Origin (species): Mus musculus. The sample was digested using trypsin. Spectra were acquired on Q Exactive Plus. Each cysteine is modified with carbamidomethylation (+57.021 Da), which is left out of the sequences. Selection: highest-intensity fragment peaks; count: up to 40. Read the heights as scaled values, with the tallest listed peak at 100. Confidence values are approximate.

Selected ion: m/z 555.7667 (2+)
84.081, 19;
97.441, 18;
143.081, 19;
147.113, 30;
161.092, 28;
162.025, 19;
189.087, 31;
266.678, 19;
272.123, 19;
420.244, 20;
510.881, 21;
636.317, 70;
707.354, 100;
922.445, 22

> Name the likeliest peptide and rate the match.
1. STSQASESSVK - secure

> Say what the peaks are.
y7+ 707.354 | y6+ 636.317 | b2+ 189.087 | y1+ 147.113 | a2+ 161.092 | y9+ 922.445 | y4+ 420.244 | immonium K-NH3 84.081

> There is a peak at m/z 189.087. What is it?
The peak at m/z 189.087 is the ion b2+, which here means the first 2 residues (ST), charge 1+.